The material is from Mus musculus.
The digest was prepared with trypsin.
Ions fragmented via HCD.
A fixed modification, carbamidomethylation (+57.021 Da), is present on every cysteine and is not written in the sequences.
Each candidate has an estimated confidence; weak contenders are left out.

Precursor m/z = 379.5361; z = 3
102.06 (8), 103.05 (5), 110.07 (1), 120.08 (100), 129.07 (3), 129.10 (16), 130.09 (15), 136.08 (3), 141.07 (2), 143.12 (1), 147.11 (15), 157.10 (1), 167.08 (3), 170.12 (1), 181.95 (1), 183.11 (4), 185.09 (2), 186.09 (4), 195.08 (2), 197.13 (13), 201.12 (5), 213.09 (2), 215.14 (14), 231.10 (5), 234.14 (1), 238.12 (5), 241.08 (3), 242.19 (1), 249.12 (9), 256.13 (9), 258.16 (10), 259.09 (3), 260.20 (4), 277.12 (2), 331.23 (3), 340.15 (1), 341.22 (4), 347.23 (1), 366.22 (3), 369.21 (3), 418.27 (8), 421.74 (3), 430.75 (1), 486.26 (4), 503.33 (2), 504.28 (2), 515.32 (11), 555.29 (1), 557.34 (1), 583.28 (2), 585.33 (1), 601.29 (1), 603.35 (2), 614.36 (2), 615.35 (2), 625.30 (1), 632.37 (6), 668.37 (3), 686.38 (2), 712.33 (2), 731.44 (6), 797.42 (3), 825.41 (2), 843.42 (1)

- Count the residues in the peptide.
  It contains 9 residues.

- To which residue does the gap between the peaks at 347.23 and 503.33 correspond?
  Observed 156.10, residue mass 156.10, matched to arginine (R).

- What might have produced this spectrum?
  FEEVERSLK
Certainty: 0.99
Other candidates: none found

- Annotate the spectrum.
  imm. E: 102.06
imm. F: 120.08
y1-18: 129.10
y1-17: 130.09
y1: 147.11
SL-18 internal: 183.11
SL internal: 201.12
EE-28 internal: 231.10
EE-18 internal: 241.08
y2-18: 242.19
a2: 249.12
EE internal: 259.09
y2: 260.20
b2: 277.12
y3: 347.23
y6^2+: 366.22
y7-18^2+: 421.74
y7^2+: 430.75
y8-18^2+: 486.26
y4: 503.33
y5-18: 614.36
y5-17: 615.35
y5: 632.37
y6: 731.44